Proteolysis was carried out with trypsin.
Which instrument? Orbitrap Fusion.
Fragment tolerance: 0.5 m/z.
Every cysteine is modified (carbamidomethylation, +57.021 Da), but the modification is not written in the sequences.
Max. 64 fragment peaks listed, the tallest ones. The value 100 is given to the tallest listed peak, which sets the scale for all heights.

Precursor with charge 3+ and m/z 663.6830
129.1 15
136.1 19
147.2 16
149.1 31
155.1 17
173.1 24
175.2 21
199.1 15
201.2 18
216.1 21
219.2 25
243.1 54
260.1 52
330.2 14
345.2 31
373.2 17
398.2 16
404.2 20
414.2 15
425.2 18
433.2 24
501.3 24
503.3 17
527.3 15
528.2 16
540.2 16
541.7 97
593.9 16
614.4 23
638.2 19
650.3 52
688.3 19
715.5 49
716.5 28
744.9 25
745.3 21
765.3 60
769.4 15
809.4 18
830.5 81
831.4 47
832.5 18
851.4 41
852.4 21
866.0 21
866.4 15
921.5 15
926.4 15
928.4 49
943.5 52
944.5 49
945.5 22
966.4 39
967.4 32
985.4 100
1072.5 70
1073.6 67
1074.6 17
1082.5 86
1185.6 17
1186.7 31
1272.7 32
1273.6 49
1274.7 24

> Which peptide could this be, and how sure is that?
MQLESQSLELDTLRPTK
Conf.: almost certain, 99%

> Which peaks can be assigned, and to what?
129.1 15 y1-H2O
136.1 19 ?
147.2 16 y1
149.1 31 ?
155.1 17 ?
173.1 24 y3(2+)
175.2 21 ?
199.1 15 ?
201.2 18 ?
216.1 21 ?
219.2 25 ?
243.1 54 b2-NH3
260.1 52 b2
330.2 14 ?
345.2 31 y3
373.2 17 b3
398.2 16 ?
404.2 20 ?
414.2 15 ?
425.2 18 y11(3+)
433.2 24 ?
501.3 24 y4
503.3 17 ?
527.3 15 ?
528.2 16 ?
540.2 16 ?
541.7 97 ?
593.9 16 ?
614.4 23 y5
638.2 19 b11(2+)
650.3 52 ?
688.3 19 b12(2+)
715.5 49 y6
716.5 28 y6 13C
744.9 25 ?
745.3 21 b13(2+)
765.3 60 ?
769.4 15 ?
809.4 18 y14(2+)
830.5 81 y7
831.4 47 y7 13C
832.5 18 ?
851.4 41 ?
852.4 21 ?
866.0 21 ?
866.4 15 ?
921.5 15 ?
926.4 15 ?
928.4 49 ?
943.5 52 y8
944.5 49 ?
945.5 22 ?
966.4 39 ?
967.4 32 ?
985.4 100 ?
1072.5 70 y9
1073.6 67 ?
1074.6 17 ?
1082.5 86 ?
1185.6 17 y10
1186.7 31 ?
1272.7 32 y11
1273.6 49 ?
1274.7 24 ?

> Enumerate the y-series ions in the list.
y1, y3, y4, y5, y6, y7, y8, y9, y10, y11 and y14.

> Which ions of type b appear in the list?
b2, b3, b11, b12 and b13.

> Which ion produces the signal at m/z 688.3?
The signal at m/z 688.3 is annotated b12(2+): the first 12 residues (MQLESQSLELDT), charge 2+.